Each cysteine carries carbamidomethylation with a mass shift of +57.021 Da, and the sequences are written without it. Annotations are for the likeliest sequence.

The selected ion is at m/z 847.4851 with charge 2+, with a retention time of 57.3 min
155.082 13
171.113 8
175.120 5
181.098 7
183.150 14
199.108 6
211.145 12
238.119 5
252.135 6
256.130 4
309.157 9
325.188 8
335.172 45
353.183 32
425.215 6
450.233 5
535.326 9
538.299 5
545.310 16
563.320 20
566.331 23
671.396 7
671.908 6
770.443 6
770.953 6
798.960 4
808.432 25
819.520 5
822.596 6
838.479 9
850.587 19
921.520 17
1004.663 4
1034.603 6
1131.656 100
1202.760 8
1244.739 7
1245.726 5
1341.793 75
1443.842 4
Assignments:
mz,ion
175.120,y1
425.215,y3
538.299,y4
808.432,y7
921.520,y8
1034.603,y9
1131.656,y10
566.331,y10²⁺
1244.739,y11
1341.793,y12
671.396,y12²⁺
770.443,y14²⁺
798.960,y15²⁺
155.082,b2
252.135,b3
353.183,b4
450.233,b5
563.320,b6
335.172,b4-H2O
545.310,b6-H2O
325.188,a4
535.326,a6
838.479,parent-H2O²⁺
171.113,LG internal
181.098,PT-H2O internal
183.150,PL-CO internal
199.108,PT internal
211.145,PL internal
238.119,GPT-H2O internal
256.130,GPT internal
Peptide call: PGPTPLPLLGNVLSYR
Estimated probability: 99%
Mods: none
Molecular formula: C79H128N20O21
Precursor mass error: -0.4 ppm
Matched intensity: 88%
Protein: Cytochrome P450 3A5 (CYP3A5, P20815)
Protein positions: 39-54
Order taken from the database: G10-V12, S14-Y15

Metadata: The material is from Homo sapiens. Fragmentation used: HCD.